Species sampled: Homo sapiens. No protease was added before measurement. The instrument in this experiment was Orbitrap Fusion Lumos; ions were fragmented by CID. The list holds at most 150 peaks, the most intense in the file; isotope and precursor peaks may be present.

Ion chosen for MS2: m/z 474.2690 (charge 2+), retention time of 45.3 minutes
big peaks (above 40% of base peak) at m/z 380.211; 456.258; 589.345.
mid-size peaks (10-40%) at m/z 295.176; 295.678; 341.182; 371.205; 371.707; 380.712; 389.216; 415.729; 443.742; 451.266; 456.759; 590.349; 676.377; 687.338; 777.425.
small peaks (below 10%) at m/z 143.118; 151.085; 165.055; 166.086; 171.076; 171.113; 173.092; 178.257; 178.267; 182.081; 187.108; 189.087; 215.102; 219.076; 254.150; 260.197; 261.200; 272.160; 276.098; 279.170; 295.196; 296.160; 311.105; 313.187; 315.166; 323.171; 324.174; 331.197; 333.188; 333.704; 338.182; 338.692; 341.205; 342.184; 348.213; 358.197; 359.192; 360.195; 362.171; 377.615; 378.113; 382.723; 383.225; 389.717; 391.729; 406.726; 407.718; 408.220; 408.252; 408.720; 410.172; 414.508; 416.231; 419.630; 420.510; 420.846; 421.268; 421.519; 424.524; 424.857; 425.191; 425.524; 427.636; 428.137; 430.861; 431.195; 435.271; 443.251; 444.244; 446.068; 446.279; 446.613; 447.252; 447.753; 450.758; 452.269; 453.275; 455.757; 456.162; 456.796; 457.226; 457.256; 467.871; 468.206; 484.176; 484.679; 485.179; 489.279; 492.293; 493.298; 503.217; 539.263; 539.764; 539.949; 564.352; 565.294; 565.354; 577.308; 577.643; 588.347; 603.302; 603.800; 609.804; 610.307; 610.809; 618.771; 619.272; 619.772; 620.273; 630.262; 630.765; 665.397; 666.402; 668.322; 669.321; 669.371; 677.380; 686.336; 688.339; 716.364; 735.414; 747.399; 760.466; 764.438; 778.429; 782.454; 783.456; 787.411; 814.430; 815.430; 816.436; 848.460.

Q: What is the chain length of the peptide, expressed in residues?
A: Length: 9 residues.

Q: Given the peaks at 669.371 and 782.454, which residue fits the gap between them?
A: Measured gap 113.083 versus residue mass 113.084: a match to leucine or isoleucine (L/I).

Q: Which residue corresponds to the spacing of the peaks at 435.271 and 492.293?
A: Taking the difference yields 57.022, in agreement with glycine (G), residue mass 57.021.

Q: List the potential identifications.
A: VATSPGRLF
Confidence: secure

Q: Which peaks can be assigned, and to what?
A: 143.118 = a2; 166.086 = y1; 171.076 = int. TS-H2O; 171.113 = b2; 173.092 = int. AT; 189.087 = int. TS; 254.150 = b3-H2O; 272.160 = b3; 279.170 = y2; 295.176 = y5++; 295.678 = y5++ isotope; 331.197 = a4; 338.692 = y6++; 341.182 = b4-H2O; 342.184 = b4-H2O isotope; 359.192 = b4; 360.195 = b4 isotope; 380.211 = y7-H2O++; 380.712 = y7-H2O++ isotope; 382.723 = b8-H2O++; 383.225 = b8-H2O++ isotope; 389.216 = y7++; 389.717 = y7++ isotope; 391.729 = b8++; 415.729 = y8-H2O++; 416.231 = y8-H2O++ isotope; 435.271 = y3; 492.293 = y4; 493.298 = y4 isotope; 589.345 = y5; 590.349 = y5 isotope; 669.371 = b7; 676.377 = y6; 677.380 = y6 isotope; 764.438 = b8-H2O; 777.425 = y7; 778.429 = y7 isotope; 782.454 = b8; 783.456 = b8 isotope; 848.460 = y8

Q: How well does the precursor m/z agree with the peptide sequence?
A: Expected m/z 474.2691; deviation -0.2 ppm.

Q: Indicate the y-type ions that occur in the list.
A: y1, y2, y3, y4, y5, y6, y7 and y8.